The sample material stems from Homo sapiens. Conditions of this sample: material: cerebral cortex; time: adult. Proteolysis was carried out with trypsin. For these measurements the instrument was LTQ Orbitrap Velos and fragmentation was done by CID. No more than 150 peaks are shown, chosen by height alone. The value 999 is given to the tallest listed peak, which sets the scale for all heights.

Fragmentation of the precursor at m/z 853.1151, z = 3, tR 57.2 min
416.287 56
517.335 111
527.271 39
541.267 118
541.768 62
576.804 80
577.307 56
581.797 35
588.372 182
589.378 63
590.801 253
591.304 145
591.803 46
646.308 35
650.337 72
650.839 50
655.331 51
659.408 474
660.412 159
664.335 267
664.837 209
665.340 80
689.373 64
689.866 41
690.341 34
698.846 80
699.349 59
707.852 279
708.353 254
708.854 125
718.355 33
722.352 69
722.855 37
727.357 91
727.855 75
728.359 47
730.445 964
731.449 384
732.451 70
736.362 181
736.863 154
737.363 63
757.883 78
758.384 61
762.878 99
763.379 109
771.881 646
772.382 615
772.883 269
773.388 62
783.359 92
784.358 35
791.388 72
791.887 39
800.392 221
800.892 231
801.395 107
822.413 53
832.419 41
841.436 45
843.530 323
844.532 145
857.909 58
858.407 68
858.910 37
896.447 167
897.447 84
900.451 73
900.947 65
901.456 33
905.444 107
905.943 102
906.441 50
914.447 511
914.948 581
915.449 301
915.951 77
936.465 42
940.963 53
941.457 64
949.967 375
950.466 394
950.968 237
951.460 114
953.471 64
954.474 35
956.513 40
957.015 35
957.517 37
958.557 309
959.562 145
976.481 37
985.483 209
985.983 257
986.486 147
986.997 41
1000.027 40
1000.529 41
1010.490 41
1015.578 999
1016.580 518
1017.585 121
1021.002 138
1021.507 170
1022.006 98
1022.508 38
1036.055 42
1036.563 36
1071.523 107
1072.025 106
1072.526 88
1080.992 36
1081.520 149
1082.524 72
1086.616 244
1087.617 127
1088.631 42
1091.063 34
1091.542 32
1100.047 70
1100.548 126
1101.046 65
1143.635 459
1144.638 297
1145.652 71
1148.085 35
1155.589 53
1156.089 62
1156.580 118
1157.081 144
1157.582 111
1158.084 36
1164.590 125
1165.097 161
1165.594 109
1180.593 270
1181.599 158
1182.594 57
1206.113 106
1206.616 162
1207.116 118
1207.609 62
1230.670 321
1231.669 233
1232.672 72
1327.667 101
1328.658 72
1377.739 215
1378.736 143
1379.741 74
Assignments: 416.287 y4, 517.335 y5, 588.372 y6, 659.408 y7, 730.445 y8, 843.530 y9, 958.557 y10, 1015.578 y11, 1086.616 y12, 1143.635 y13, 1230.670 y14, 1377.739 y15, 689.373 y15++, 956.513 y21++, 1000.027 y22++, 1164.590 y25++, 646.308 b6, 783.359 b7, 896.447 b8, 953.471 b9, 1010.490 b10, 1081.520 b11, 541.267 b11++, 1180.593 b12, 590.801 b12++, 1327.667 b13, 664.335 b13++, 707.852 b14++, 736.362 b15++, 771.881 b16++, 800.392 b17++, 857.909 b18++, 914.447 b19++, 949.967 b20++, 985.483 b21++, 1021.002 b22++, 1071.523 b23++, 1100.047 b24++, 1156.580 b25++, 1206.113 b26++, 1091.063 y24-H2O++, 1155.589 y25-H2O++, 581.797 b12-H2O++, 655.331 b13-H2O++, 698.846 b14-H2O++, 727.357 b15-H2O++, 762.878 b16-H2O++, 791.388 b17-H2O++, 905.444 b19-H2O++, 940.963 b20-H2O++, 976.481 b21-H2O++, 541.768 b11++ iso1, 589.378 y6 iso1, 591.304 b12++ iso1, 591.803 b12++ iso2, 660.412 y7 iso1, 664.837 b13++ iso1, 665.340 b13++ iso2, 699.349 b14-H2O++ iso1, 708.353 b14++ iso1, 708.854 b14++ iso2, 727.855 b15-H2O++ iso1, 728.359 b15-H2O++ iso2, 731.449 y8 iso1, 732.451 y8 iso2, 736.863 b15++ iso1, 737.363 b15++ iso2, 763.379 b16-H2O++ iso1, 772.382 b16++ iso1, 772.883 b16++ iso2, 773.388 b16++ iso3, 784.358 b7 iso1, 791.887 b17-H2O++ iso1, 800.892 b17++ iso1, 801.395 b17++ iso2, 844.532 y9 iso1, 858.407 b18++ iso1, 858.910 b18++ iso2, 897.447 b8 iso1, 905.943 b19-H2O++ iso1, 906.441 b19-H2O++ iso2, 914.948 b19++ iso1, 915.449 b19++ iso2, 915.951 b19++ iso3, 941.457 b20-H2O++ iso1, 950.466 b20++ iso1, 950.968 b20++ iso2, 954.474 b9 iso1, 957.015 y21++ iso1, 957.517 y21++ iso2, 959.562 y10 iso1, 985.983 b21++ iso1, 986.486 b21++ iso2, 1000.529 y22++ iso1, 1016.580 y11 iso1, 1017.585 y11 iso2, 1021.507 b22++ iso1, 1022.006 b22++ iso2, 1022.508 b22++ iso3, 1072.025 b23++ iso1, 1072.526 b23++ iso2, 1082.524 b11 iso1, 1087.617 y12 iso1, 1100.548 b24++ iso1, 1101.046 b24++ iso2, 1144.638 y13 iso1, 1156.089 y25-H2O++ iso1, 1157.081 b25++ iso1, 1157.582 b25++ iso2, 1158.084 b25++ iso3, 1165.097 y25++ iso1, 1165.594 y25++ iso2, 1181.599 b12 iso1, 1182.594 b12 iso2, 1206.616 b26++ iso1, 1207.116 b26++ iso2, 1207.609 b26++ iso3, 1231.669 y14 iso1, 1232.672 y14 iso2, 1378.736 y15 iso1, 1379.741 y15 iso2
ID: TKEQ(+0.98)ASHLGGAVFSGAGN(+0.98)IAAATGLVK 0.95
Precursor error: +2.0 ppm
Bonds covered: 23 of 26
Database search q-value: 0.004
Taxon: Homo sapiens
Measured neutral mass: 2556.323 Da
Residues whose order the peaks leave open: T1-K2, E3-A5